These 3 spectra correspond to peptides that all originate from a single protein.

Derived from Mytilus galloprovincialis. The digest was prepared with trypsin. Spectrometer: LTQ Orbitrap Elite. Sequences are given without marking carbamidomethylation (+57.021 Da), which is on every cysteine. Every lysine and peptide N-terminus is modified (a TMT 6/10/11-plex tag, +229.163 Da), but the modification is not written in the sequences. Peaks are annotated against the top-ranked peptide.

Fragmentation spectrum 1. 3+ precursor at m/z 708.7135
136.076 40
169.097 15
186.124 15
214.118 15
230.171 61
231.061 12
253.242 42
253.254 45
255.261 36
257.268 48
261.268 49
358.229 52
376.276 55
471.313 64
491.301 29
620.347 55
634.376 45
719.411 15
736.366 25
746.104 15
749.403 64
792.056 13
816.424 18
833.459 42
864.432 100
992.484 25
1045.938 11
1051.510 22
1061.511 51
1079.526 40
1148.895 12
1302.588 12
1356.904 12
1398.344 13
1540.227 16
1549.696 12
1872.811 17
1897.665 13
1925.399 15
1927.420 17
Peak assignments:
ion	m/z
imm(Y)	136.076
internal-VN-CO	186.124
internal-VN	214.118
intact tag	230.171
internal-DD	231.061
b1+	358.229
y1+	376.276
b2+	471.313
y2+	491.301
y3+	620.347
b3+	634.376
y4+	719.411
b4+	749.403
y5-NH3+	816.424
y5+	833.459
b5+	864.432
b6+	992.484
b7-H2O+	1061.511
b7+	1079.526
Assignment: QIYDDQSLVNVEDK (confidence 99%)

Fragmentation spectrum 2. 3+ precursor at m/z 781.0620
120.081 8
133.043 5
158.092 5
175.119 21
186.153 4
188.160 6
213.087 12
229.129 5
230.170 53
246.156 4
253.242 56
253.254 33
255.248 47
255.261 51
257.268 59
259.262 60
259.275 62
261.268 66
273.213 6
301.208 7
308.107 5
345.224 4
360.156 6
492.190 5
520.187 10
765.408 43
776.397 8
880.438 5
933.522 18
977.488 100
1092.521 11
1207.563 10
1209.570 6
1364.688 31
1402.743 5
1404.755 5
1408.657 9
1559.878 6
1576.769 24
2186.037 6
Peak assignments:
ion	m/z
imm(F)	120.081
imm(C(cam))	133.043
y1-NH3+	158.092
y1+	175.119
y2-NH3+	229.129
intact tag	230.170
y2+	246.156
a1+	273.213
b1+	301.208
y3+	345.224
internal-PDF	360.156
internal-PDFC	520.187
y6+	765.408
y7+	880.438
b4+	933.522
y8+	977.488
y9+	1092.521
b8+	1364.688
y12+	1408.657
b10+	1576.769
Assignment: ACKDSQTDPDFCIVAR (confidence 99%)

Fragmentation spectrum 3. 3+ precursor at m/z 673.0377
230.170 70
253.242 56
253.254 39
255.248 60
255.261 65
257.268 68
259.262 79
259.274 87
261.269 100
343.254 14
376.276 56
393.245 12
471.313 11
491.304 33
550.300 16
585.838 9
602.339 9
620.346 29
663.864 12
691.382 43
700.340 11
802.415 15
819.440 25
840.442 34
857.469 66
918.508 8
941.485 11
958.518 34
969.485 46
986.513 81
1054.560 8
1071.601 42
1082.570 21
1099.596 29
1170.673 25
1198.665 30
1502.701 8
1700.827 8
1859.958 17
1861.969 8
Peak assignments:
ion	m/z
intact tag	230.170
b1+	343.254
y1+	376.276
b2+	471.313
y2+	491.304
b7++	550.300
y3-H2O+	602.339
y3+	620.346
b9++	663.864
y4+	691.382
y5-NH3+	802.415
y5+	819.440
b5-NH3+	840.442
b5+	857.469
y6+	918.508
a6+	958.518
b6-NH3+	969.485
b6+	986.513
a7+	1071.601
b7-NH3+	1082.570
b7+	1099.596
a8+	1170.673
b8+	1198.665
Assignment: LQRDDELVQAEDK (confidence 99%)

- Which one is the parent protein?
  phosphoenolpyruvate mutase (MGAL_10B037203, A0A8B6HP01).

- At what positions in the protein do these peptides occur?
  ACKDSQTDPDFCIVAR (178-193), QIYDDQSLVNVEDK (289-302), LQRDDELVQAEDK (312-324).

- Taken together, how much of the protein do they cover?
  Out of 329 residues, 43; that is 13%.